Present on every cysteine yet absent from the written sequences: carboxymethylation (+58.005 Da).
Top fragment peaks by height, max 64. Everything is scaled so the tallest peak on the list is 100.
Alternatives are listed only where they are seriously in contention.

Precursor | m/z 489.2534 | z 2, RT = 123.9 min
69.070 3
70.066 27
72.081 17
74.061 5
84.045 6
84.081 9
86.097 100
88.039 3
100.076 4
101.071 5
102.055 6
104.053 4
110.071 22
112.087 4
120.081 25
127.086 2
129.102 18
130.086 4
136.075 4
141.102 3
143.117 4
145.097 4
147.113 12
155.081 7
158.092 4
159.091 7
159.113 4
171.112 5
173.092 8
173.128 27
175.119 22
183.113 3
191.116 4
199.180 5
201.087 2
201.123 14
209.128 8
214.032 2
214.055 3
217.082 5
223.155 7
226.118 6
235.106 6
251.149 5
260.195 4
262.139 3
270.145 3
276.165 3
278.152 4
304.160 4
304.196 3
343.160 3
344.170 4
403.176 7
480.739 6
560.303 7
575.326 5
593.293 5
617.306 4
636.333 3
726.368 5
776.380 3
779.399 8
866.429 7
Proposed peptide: RMDTIWR 80%
Observed mass: 976.492 Da
Fragment ions:
69.070 3 none
70.066 27 none
72.081 17 none
74.061 5 imm(T)
84.045 6 none
84.081 9 none
86.097 100 imm(L/I)
88.039 3 imm(D)
100.076 4 none
101.071 5 none
102.055 6 none
104.053 4 imm(M)
110.071 22 none
112.087 4 imm(R-NH3)
120.081 25 none
127.086 2 none
129.102 18 none
130.086 4 none
136.075 4 none
141.102 3 none
143.117 4 none
145.097 4 none
147.113 12 none
155.081 7 none
158.092 4 y1-NH3
159.091 7 imm(W)
159.113 4 none
171.112 5 none
173.092 8 none
173.128 27 none
175.119 22 y1
183.113 3 none
191.116 4 none
199.180 5 none
201.087 2 none
201.123 14 none
209.128 8 none
214.032 2 none
214.055 3 none
217.082 5 none
223.155 7 none
226.118 6 none
235.106 6 none
251.149 5 none
260.195 4 none
262.139 3 none
270.145 3 none
276.165 3 none
278.152 4 none
304.160 4 none
304.196 3 none
343.160 3 none
344.170 4 y2-NH3
403.176 7 b3
480.739 6 prec-NH3^2
560.303 7 none
575.326 5 y4
593.293 5 none
617.306 4 b5
636.333 3 none
726.368 5 none
776.380 3 none
779.399 8 none
866.429 7 none

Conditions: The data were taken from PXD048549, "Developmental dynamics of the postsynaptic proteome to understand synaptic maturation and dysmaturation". Organisms in this study: Callithrix jacchus and Mus musculus. Conditions of this sample: health: normal; time: adult; extract: postsynaptic density fraction. Protease used: trypsin. The peptide ions were fragmented by HCD; the mass spectrometer was Q Exactive HF-X.